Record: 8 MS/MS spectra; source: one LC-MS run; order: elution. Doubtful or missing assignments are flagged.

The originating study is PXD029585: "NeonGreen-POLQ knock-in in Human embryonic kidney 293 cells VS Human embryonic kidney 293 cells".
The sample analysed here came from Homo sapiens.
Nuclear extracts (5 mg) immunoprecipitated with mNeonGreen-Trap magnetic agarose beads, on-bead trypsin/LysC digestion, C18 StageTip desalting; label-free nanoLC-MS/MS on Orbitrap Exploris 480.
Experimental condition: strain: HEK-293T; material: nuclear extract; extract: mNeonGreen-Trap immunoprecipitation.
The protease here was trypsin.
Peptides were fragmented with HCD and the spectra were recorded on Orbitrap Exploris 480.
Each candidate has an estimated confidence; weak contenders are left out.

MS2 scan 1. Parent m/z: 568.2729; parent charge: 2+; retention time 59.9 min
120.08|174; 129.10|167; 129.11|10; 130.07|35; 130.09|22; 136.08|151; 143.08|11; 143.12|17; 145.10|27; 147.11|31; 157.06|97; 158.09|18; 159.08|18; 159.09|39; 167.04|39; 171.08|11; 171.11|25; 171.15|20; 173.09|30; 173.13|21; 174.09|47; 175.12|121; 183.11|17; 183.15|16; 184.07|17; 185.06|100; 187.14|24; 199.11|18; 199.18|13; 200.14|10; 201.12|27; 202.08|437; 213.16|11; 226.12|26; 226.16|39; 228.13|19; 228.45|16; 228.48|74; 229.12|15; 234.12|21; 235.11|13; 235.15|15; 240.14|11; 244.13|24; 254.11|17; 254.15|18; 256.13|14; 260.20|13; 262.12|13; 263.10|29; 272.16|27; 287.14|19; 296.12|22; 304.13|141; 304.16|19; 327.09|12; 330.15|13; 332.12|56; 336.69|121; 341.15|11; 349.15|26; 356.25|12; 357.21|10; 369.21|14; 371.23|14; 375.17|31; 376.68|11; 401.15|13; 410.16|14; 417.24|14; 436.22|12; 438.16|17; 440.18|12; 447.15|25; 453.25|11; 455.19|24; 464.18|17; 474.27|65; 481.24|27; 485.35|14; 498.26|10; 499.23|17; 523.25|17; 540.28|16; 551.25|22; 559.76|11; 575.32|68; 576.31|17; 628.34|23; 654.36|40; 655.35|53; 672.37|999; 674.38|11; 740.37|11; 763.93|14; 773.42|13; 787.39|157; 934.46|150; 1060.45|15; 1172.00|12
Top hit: SNFDPTGLER, probability 0.99
Annotation: imm F = 120.08, imm R = 129.11, internal GL-CO = 143.12, y1-NH3 = 158.09, internal TG = 159.08, internal GL = 171.11, a2 = 174.09, y1 = 175.12, b2-H2O = 184.07, b2-NH3 = 185.06, internal PT = 199.11, b2 = 202.08, internal NF-CO = 234.12, internal TGL-H2O = 254.15, internal PTG = 256.13, internal NF = 262.12, internal FD = 263.10, internal TGL = 272.16, y2-NH3 = 287.14, y2 = 304.16, b3-NH3 = 332.12, y6 2+ = 336.69, b3 = 349.15, internal PTGL = 369.21, y3 = 417.24, b4-NH3 = 447.15, y4 = 474.27, internal PTGLE = 498.26, parent-NH3 2+ = 559.76, y5 = 575.32, y6-H2O = 654.36, y6-NH3 = 655.35, y6 = 672.37, y7 = 787.39, y8 = 934.46

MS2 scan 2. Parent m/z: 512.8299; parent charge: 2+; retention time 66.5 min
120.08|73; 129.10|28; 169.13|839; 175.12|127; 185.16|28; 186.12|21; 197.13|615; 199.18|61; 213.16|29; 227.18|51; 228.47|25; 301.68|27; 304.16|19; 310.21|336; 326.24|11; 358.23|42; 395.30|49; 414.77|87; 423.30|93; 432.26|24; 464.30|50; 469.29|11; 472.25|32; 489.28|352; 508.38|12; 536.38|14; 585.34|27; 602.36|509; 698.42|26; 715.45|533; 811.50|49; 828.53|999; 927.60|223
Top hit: PVLLLGKER, probability 0.99
Annotation: a2 = 169.13, y1 = 175.12, internal VL-CO = 185.16, internal GK = 186.12, b2 = 197.13, internal LL-CO = 199.18, internal VL = 213.16, internal LL = 227.18, y5 2+ = 301.68, y2 = 304.16, b3 = 310.21, internal VLL = 326.24, y6 2+ = 358.23, a4 = 395.30, y7 2+ = 414.77, b4 = 423.30, y3 = 432.26, y8 2+ = 464.30, y4-NH3 = 472.25, y4 = 489.28, a5 = 508.38, b5 = 536.38, y5-NH3 = 585.34, y5 = 602.36, y6-NH3 = 698.42, y6 = 715.45, y7-NH3 = 811.50, y7 = 828.53, y8 = 927.60

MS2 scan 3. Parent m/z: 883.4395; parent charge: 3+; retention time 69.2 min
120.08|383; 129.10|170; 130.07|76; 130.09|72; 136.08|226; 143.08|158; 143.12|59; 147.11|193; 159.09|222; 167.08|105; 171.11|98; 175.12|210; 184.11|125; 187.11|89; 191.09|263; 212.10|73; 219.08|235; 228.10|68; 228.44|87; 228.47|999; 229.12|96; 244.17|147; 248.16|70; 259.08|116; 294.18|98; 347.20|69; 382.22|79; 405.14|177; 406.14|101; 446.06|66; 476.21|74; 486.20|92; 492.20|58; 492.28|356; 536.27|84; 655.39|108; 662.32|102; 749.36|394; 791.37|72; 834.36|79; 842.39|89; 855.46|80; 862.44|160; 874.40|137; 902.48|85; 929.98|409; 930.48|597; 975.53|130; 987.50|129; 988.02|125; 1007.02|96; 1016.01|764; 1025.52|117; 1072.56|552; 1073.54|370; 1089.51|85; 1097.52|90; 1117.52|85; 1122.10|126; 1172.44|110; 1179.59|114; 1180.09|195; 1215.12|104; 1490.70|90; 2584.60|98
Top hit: SMADVLGDGGNSSLTISEGPIVSERR isolated at M+1, probability 0.90
Annotation: y1 = 175.12, a2 = 191.09, b2 = 219.08, b4 = 405.14, b5-H2O = 486.20, y18 2+ = 929.98, y18 2+ isotope = 930.48, y19 2+ = 987.50, y20 2+ = 1016.01, y21 2+ = 1072.56, y23 2+ = 1179.59, y23 2+ isotope = 1180.09, y24 2+ = 1215.12

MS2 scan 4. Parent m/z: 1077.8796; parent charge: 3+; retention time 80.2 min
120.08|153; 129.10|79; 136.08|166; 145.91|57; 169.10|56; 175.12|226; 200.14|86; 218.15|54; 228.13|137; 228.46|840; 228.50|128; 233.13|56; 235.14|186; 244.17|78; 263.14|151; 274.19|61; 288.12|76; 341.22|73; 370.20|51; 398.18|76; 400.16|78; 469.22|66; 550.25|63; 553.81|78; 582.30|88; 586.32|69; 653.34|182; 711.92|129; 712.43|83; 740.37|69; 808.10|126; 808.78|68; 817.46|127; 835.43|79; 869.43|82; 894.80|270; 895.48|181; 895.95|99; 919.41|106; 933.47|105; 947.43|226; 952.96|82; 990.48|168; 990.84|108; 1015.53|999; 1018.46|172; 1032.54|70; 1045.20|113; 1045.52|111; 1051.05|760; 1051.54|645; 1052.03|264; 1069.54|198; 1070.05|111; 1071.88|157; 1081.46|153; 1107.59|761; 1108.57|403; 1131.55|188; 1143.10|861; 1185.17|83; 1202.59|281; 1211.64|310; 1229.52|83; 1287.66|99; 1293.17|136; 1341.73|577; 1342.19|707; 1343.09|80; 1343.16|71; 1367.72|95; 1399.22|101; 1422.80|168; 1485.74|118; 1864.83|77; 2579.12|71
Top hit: VYTADPYHALAPAASYGVGAVASLYR(+28.03)GGYSR, probability 0.35
Annotation: imm Y = 136.08, internal AP = 169.10, y1 = 175.12, internal VGA = 228.13, a2 = 235.14, b2 = 263.14, internal TAD = 288.12, internal PYH = 398.18, internal PYHA = 469.22, b5 = 550.25, internal PYHAL = 582.30, internal PYHALA = 653.34, y7-NH3 = 869.43, y17 2+ = 895.95, b8 = 947.43, b19 2+ = 952.96, y20 2+ = 1015.53, b9 = 1018.46, y21 2+ = 1051.05, y9-NH3 = 1069.54, parent-H2O 3+ = 1071.88, y22 2+ = 1107.59, b10 = 1131.55, y23 2+ = 1143.10, b11 = 1202.59, y24 2+ = 1211.64, y25 2+ = 1293.17, y13-NH3 = 1367.72, y27 2+ = 1399.22, b29 2+ = 1485.74

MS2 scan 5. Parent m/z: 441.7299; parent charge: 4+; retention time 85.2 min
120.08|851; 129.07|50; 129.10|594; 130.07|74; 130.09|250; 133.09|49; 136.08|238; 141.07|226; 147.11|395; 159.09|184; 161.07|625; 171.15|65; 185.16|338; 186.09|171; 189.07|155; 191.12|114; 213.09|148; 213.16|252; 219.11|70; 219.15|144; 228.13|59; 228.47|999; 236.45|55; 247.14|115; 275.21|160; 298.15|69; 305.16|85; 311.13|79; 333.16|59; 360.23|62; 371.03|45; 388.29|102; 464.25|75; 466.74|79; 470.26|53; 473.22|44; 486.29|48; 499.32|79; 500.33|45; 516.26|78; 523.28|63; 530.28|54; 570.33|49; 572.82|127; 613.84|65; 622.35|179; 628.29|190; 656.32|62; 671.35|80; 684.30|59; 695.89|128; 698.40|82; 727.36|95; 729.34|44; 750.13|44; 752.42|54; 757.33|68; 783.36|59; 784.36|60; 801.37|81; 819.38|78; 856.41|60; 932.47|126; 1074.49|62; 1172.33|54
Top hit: GMGGAFVLVLYDEIKK + an aluminium ion in place of three protons (+23.958 Da) (site open), probability 0.45; or GMGGAFVLVLYDELKK with an aluminium ion in place of three protons (+23.958 Da) (unlocalised), probability 0.45
I/L variants: identical fragment masses.
Annotation, taking the likeliest candidate: imm F = 120.08, internal GA = 129.07, y1-H2O = 129.10, y1-NH3 = 130.09, imm Y = 136.08, y1 = 147.11, a2 = 161.07, internal VL-CO = 185.16, internal GGA = 186.09, b2 = 189.07, internal AF-CO = 191.12, internal VL = 213.16, internal AF = 219.11, internal FV-CO = 219.15, internal FV = 247.14, y2 = 275.21, internal GGAF = 333.16, internal FVL = 360.23, y3 = 388.29, y11 3+ = 464.25, y7 2+ = 466.74, y4-H2O = 499.32, y8 2+ = 516.26, y9 2+ = 572.82, y10-NH3 2+ = 613.84, y10 2+ = 622.35, y5 = 656.32, y11 2+ = 695.89, y6-H2O = 801.37, y6 = 819.38, y7 = 932.47

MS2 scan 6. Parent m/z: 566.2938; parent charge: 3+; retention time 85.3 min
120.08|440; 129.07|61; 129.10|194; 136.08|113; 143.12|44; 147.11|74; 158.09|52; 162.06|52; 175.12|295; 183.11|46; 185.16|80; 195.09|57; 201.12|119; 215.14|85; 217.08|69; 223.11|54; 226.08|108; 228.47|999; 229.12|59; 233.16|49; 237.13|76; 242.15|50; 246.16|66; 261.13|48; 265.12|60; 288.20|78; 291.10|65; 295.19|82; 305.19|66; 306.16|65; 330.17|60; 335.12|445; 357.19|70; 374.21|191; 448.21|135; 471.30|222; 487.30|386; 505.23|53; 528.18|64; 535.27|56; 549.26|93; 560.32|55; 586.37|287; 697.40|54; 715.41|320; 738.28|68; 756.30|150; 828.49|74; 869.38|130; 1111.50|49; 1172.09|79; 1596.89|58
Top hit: DW(+31.99)GHVELLEVLQAR, probability 0.85
Annotation: y1-NH3 = 158.09, y1 = 175.12, y2 = 246.16, y3-NH3 = 357.19, y3 = 374.21, y4 = 487.30, b4 = 528.18, y5 = 586.37, y6-H2O = 697.40, y6 = 715.41, b6-H2O = 738.28, b6 = 756.30, y7 = 828.49, b7 = 869.38, b9 = 1111.50

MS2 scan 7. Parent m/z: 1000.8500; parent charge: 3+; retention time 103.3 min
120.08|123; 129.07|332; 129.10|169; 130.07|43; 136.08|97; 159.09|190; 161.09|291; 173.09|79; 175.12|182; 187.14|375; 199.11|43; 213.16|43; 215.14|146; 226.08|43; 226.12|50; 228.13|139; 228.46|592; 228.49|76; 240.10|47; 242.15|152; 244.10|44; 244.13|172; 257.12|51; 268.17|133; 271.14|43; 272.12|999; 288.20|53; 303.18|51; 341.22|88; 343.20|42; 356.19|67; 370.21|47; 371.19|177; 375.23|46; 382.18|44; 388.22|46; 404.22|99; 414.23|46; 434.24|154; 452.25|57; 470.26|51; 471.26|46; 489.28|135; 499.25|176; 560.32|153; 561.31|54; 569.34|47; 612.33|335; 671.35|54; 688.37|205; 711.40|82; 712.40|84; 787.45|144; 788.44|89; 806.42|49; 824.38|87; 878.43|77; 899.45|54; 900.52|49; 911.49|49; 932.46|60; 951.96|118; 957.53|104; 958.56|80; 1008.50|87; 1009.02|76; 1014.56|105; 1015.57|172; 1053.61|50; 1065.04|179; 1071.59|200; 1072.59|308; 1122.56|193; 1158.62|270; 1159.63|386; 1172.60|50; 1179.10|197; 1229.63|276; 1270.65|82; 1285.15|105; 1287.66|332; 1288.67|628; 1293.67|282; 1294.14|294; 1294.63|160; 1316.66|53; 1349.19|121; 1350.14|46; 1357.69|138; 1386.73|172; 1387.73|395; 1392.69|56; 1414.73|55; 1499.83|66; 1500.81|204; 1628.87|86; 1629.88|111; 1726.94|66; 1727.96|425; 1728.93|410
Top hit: ATIQQTLDILFLREGSEFLSSTDASTR isolated at M+1, probability 0.99
Annotation: imm F = 120.08, b2 = 173.09, y1 = 175.12, b3-H2O = 268.17, y4 = 434.24, y8 = 824.38, y16 2+ = 878.43, y17 2+ = 951.96, y18 2+ = 1008.50, y19 2+ = 1065.04, y20 2+ = 1122.56, y21 2+ = 1179.10, y22 2+ = 1229.63, y23-NH3 2+ = 1285.15, y23 2+ = 1293.67, y24 2+ = 1357.69

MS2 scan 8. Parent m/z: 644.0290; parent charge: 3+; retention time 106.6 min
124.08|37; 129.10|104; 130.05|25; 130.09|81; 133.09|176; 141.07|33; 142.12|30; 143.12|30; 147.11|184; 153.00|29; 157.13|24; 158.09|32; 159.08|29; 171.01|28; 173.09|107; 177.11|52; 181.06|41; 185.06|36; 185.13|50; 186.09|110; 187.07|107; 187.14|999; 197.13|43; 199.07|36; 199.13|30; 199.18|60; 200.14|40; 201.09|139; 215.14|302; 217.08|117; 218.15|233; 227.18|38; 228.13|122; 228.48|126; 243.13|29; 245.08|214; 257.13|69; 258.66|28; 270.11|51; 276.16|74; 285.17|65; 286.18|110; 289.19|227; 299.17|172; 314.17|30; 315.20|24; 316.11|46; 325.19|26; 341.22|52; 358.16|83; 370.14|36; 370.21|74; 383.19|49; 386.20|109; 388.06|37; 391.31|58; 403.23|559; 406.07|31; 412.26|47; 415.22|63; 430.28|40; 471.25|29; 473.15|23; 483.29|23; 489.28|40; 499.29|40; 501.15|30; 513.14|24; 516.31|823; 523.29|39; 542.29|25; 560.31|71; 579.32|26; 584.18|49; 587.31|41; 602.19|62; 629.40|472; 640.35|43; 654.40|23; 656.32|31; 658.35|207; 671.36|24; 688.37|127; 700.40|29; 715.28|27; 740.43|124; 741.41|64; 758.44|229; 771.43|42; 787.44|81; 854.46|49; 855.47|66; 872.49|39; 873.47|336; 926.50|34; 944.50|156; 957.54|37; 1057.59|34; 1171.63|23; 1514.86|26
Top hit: ESAAVTLTTLPSELLLDR isolated at M+1, probability 0.55
Annotation: y1-NH3 = 158.09, b2-H2O = 199.07, b2 = 217.08, y4 2+ = 258.66, b3-H2O = 270.11, y5 2+ = 315.20, y3-NH3 = 386.20, y3 = 403.23, y4-NH3 = 499.29, y4 = 516.31, y5 = 629.40, y6-H2O = 740.43, y6-NH3 = 741.41, y6 = 758.44, b12 = 1171.63